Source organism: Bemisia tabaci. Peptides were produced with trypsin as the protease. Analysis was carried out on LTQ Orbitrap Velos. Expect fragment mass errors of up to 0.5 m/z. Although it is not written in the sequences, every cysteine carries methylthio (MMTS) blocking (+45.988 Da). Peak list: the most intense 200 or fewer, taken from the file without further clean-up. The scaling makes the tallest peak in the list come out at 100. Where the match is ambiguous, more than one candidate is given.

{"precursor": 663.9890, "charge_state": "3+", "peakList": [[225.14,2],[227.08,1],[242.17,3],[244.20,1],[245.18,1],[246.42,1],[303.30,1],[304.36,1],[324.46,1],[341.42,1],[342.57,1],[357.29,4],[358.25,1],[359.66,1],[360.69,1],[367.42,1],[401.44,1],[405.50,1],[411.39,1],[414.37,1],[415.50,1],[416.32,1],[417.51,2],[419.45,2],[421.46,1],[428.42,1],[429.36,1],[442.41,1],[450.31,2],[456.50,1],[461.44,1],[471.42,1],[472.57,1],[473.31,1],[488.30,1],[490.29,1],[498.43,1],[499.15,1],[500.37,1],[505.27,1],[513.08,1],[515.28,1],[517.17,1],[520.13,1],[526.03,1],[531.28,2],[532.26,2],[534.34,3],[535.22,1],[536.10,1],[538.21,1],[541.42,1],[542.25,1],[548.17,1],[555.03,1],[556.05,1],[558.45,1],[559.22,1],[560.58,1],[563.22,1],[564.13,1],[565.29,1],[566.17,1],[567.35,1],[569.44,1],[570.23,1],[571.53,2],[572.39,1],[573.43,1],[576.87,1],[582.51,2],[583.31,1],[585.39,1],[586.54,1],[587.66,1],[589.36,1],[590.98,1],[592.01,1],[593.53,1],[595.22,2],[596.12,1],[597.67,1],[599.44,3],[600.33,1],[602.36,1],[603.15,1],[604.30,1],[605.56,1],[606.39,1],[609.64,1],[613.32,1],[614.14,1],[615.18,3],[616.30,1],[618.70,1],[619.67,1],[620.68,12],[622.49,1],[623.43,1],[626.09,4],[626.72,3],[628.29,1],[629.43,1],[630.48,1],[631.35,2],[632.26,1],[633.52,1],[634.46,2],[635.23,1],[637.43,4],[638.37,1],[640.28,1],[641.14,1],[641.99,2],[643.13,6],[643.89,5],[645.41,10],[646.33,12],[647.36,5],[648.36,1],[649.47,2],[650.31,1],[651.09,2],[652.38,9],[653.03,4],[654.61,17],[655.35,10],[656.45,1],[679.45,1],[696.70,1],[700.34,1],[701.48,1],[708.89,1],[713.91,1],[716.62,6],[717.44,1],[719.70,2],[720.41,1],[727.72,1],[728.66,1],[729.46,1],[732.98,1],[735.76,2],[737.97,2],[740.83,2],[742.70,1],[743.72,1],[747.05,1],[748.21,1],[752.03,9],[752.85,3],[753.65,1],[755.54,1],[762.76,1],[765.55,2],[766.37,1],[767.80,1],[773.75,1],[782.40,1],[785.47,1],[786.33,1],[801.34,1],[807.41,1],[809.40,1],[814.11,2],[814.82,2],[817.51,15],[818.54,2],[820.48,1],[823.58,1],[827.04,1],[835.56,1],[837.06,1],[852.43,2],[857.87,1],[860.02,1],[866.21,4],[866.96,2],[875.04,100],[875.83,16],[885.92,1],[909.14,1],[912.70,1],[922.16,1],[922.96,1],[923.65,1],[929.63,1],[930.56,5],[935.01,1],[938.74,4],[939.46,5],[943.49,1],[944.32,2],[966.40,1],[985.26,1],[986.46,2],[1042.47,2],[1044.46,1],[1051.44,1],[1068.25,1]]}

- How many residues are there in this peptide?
  17 residues long.

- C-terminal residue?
  Lysine (K)

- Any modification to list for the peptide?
  Negative.

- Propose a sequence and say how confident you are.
  IQDMANQQQVNTMANRK
Assignment confidence: confident, 99%

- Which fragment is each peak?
  b2 at 242.17, b3 at 357.29, b3 13C at 358.25, y16-H2O+++ or y16-NH3+++ at 620.68, a6 at 645.41, b6-H2O at 655.35, b6-H2O 13C at 656.45, y12++ at 716.62, y13++ or b13++ at 752.03, y14++ at 817.51, y15++ at 875.04

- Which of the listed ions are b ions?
  b2 and b3.

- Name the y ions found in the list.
  y12, y14 and y15.